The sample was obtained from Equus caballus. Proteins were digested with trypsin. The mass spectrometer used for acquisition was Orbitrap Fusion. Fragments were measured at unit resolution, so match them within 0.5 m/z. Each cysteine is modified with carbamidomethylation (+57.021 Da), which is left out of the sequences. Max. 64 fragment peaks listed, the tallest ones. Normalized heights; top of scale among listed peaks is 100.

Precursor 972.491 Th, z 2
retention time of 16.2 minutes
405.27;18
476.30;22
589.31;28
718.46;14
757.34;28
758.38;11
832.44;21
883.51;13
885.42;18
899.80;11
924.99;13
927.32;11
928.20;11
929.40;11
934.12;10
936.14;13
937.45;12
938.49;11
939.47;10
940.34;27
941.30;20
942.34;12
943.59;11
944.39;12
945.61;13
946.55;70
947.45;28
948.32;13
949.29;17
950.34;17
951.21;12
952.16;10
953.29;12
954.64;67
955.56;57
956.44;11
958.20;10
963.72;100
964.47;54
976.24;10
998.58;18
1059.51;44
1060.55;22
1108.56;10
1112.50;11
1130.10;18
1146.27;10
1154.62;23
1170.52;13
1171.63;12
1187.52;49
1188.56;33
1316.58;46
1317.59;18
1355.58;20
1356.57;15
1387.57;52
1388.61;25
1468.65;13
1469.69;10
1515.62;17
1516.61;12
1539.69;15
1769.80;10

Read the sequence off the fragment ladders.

The precursor sits at m/z 972.491 with charge 2+, so the neutral mass is 1942.967 Da.

y-ion series, C-terminus onward, starting at 19.018 (water plus a proton):
y? 405.27: +386.25 = a stretch that the mass alone does not identify
y? 476.30: +71.03 = A
y? 589.31: +113.01 = L/I
y? 718.46: +129.15 = E
y? 832.44: +113.98 = N
y? 946.55: +114.11 = N
y? 1059.51: +112.96 = L/I
y? 1187.52: +128.01 = K/Q
y? 1316.58: +129.06 = E
y? 1387.57: +70.99 = A
y? 1515.62: +128.05 = K/Q
Gap between the last y ion and the whole peptide (MH+): 428.35 = a stretch that the mass alone does not identify

b ions in order from the N-terminus, measured from a proton (1.007):
b? 757.34: +756.33 = a stretch that the mass alone does not identify
b? 885.42: +128.08 = K/Q
b? 998.58: +113.16 = L/I
b? 1112.50: +113.92 = N
b? 1355.58: +243.08 = a gap consistent with D + K/Q, or E + N, or G + W, or R + S
b? 1468.65: +113.07 = L/I
b? 1539.69: +71.04 = A
b? 1769.80: +230.11 = a gap consistent with D + D, or E + T, or M + V
From: last b ion; to: whole peptide (MH+ - H2O); difference: 156.16 = R

These steps get as far as {428.35}(K/Q)AE(K/Q)LNNELA{230.11}R, leaving the gaps open. Each L may be isoleucine.

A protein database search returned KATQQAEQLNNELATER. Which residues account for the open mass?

Gap 428.35 -> KATQ (428.238)
Gap 230.11 -> TE (230.090)
Peptide mass: 1942.971 Da (calculated).

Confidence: high, 99%
Peak labels:
m/z 405.27: y_3
m/z 476.30: y_4
m/z 589.31: y_5
m/z 718.46: y_6
m/z 757.34: b_7
m/z 758.38: b_7 isotope
m/z 832.44: y_7
m/z 885.42: b_8
m/z 929.40: y_8-NH3
m/z 946.55: y_8
m/z 947.45: y_8 isotope
m/z 963.72: prec-H2O 2+
m/z 998.58: b_9
m/z 1059.51: y_9
m/z 1060.55: y_9 isotope
m/z 1112.50: b_10
m/z 1170.52: y_10-NH3
m/z 1171.63: y_10-NH3 isotope
m/z 1187.52: y_10
m/z 1188.56: y_10 isotope
m/z 1316.58: y_11
m/z 1317.59: y_11 isotope
m/z 1355.58: b_12
m/z 1356.57: b_12 isotope
m/z 1387.57: y_12
m/z 1388.61: y_12 isotope
m/z 1468.65: b_13
m/z 1469.69: b_13 isotope
m/z 1515.62: y_13
m/z 1516.61: y_13 isotope
m/z 1539.69: b_14
m/z 1769.80: b_16